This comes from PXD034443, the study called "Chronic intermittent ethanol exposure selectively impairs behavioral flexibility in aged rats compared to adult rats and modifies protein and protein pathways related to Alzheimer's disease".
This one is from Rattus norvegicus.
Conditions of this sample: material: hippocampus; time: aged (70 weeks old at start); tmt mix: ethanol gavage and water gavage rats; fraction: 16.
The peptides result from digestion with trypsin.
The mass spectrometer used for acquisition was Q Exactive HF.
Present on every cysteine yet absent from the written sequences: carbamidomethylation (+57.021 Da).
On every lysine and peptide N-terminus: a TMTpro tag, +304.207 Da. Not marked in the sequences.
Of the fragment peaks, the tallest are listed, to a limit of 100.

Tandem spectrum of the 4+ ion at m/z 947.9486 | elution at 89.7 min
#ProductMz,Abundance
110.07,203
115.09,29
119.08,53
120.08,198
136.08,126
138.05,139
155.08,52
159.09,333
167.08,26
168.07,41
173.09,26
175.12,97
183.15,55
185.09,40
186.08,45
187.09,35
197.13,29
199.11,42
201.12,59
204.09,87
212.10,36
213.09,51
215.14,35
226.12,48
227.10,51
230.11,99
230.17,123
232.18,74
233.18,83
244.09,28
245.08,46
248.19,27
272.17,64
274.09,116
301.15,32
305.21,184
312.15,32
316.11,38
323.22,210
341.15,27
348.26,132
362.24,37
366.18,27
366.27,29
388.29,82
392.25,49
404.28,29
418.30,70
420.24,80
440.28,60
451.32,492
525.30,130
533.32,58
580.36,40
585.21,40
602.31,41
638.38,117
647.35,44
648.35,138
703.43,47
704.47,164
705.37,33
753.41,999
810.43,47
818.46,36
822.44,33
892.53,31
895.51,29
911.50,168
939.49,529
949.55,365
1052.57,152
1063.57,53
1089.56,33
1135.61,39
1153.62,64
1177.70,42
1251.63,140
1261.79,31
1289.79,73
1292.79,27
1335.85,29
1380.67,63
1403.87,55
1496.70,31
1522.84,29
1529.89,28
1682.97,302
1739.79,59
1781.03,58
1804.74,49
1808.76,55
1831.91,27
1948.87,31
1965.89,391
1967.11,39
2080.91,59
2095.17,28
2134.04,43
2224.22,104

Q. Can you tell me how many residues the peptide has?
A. 27 amino acid residues.

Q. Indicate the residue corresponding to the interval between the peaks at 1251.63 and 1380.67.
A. That is a gap of 129.04, so it matches glutamate (E) (residue mass 129.04).

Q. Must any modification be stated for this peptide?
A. The answer is no.

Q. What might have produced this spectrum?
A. {"GYLDWITQAEDIDPENEDEGMDEDKPR": "99%"}

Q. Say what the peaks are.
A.
175.12 y1
272.17 y2
704.47 y3
1063.57 y6
1251.63 y8
1380.67 y9
362.24 b1
525.30 b2
638.38 b3
753.41 b4
939.49 b5
1052.57 b6
1153.62 b7
1135.61 b7-H2O
911.50 a5
301.15 int TQA
316.11 int AED
341.15 int PEN
585.21 int PENED
136.08 immonium Y
159.09 immonium W
305.21 whole tag

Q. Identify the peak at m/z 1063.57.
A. m/z 1063.57: y6, the last 6 residues (DEDKPR), charge 1+.

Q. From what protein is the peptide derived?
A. Voltage-dependent L-type calcium channel subunit alpha-1C (Cacna1c, P22002), residues 466 to 492; the same sequence is also encoded elsewhere (other genes: 1).